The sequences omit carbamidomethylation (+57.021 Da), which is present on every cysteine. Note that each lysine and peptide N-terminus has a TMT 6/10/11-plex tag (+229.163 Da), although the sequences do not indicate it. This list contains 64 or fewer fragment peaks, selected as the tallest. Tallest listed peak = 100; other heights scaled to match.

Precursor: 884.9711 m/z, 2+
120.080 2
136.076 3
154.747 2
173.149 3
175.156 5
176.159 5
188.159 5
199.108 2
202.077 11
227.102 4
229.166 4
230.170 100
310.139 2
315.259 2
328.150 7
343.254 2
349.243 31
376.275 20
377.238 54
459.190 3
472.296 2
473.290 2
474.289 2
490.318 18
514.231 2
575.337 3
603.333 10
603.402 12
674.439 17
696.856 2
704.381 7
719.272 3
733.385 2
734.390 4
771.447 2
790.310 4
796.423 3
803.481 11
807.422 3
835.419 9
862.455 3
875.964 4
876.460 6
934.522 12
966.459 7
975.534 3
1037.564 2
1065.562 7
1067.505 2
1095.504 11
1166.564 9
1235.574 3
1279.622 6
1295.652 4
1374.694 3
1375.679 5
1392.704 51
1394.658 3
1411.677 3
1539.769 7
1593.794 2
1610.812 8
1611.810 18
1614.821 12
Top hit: FPETMMEALNK
P(correct): 99%
Modified residues: only the fixed ones | Theoretical neutral mass: 1767.9305 Da | Mass error: -1.6 ppm | Matched intensity: 76% | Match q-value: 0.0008 | Protein match: Beta-ketoacyl-[acyl-carrier-protein] synthase III (fabH, A0AAD0YUT4) | Measured neutral mass: 1767.928 Da
Ion assignments:
y_1	376.275
y_2	490.318
y_3	603.402
y_4	674.439
y_5	803.481
y_6	934.522
y_7	1065.562
y_9	1295.652
y_10	1392.704
y_10(2+)	696.856
b_1	377.238
b_2	474.289
b_3	603.333
b_4	704.381
b_5	835.419
b_6	966.459
b_7	1095.504
b_9	1279.622
y_2-NH3	473.290
y_10-H2O	1374.694
a_1	349.243
a_3	575.337
a_5	807.422
a_7	1067.505
precursor-H2O(2+)	875.964
precursor-NH3(2+)	876.460
internal-PE-CO	199.108
internal-PE	227.102
internal-PET-H2O	310.139
internal-PET	328.150
internal-PETM	459.190
internal-PETMME	719.272
Imm-F	120.080
whole tag	230.170

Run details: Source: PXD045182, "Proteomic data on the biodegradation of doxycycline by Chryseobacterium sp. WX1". The sample analysed here came from Chryseobacterium sp. P567. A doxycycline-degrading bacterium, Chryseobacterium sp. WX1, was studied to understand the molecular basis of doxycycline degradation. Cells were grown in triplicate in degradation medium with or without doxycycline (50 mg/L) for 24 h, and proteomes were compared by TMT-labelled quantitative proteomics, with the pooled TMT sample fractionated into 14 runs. Conditions of this sample: strain: WX1; material: cells; time: 24 h; medium: doxycycline degradation medium. The proteins had been digested by trypsin. Measured on Orbitrap Exploris 480 (HCD).